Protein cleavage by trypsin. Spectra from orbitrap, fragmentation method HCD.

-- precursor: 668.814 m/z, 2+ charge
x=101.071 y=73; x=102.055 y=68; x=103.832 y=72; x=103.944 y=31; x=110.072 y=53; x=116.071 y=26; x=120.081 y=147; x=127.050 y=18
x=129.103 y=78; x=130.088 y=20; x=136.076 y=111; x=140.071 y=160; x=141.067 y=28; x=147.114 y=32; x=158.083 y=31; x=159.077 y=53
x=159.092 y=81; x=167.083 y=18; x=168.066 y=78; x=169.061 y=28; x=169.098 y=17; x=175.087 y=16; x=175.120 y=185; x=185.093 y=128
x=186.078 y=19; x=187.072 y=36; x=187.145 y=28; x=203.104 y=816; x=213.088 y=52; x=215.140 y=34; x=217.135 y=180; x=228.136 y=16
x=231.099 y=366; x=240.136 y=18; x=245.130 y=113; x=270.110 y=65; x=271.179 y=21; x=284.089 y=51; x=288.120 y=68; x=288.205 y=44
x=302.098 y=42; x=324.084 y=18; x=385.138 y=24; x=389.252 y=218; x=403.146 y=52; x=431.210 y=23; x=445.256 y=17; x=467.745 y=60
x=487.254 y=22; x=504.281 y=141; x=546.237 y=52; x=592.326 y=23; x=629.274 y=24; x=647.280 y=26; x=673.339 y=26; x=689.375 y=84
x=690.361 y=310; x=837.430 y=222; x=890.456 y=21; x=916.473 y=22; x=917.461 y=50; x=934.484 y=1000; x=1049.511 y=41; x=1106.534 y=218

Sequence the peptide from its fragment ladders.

Precursor (2+) at m/z 668.814: neutral mass 1335.613 Da.

From a start of water plus a proton (19.018), the y ions read from the C-terminal end:
y1 175.120: +156.102 = R
y2 288.205: +113.085 = L/I
y3 389.252: +101.047 = T
y4 504.281: +115.029 = D
y5 690.361: +186.080 = W
y6 837.430: +147.069 = F
y7 934.484: +97.054 = P
y8 1049.511: +115.027 = D
y9 1106.534: +57.023 = G
From the final y ion to the full peptide (MH+): 230.09 = a gap that could be E + T

We read the b series from the N-terminus, starting from a proton (1.007):
b2 231.099: +230.092 = a gap that could be E + T, or M + V
b3 288.120: +57.021 = G
b4 403.146: +115.026 = D

The steps fix <gap 230.092>GDPFWDTLR, where a mass stands for residues that they leave open. Any L could be I.

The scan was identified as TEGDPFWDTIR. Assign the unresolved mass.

- TE: calculated 230.090, observed 230.092
Calculated mass 1335.610 Da; observed 1335.613 Da.

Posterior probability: 99%
Peak assignments:
  102.055 imm E
  120.081 imm F
  159.077 internal-EG-CO
  159.092 imm W
  169.061 internal-EG-H2O
  175.120 y1
  187.072 internal-EG
  187.145 internal-TI-CO
  203.104 a2
  213.088 b2-H2O
  215.140 internal-TI
  217.135 internal-PF-CO
  231.099 b2
  245.130 internal-PF
  270.110 b3-H2O
  271.179 y2-NH3
  284.089 internal-EGD-H2O
  288.120 b3
  288.205 y2
  302.098 internal-EGD
  385.138 b4-H2O
  389.252 y3
  403.146 b4
  431.210 internal-PFW
  467.745 y7++
  487.254 y4-NH3
  504.281 y4
  546.237 internal-DPFW
  673.339 y5-NH3
  690.361 y5
  837.430 y6
  916.473 y7-H2O
  917.461 y7-NH3
  934.484 y7
  1049.511 y8
  1106.534 y9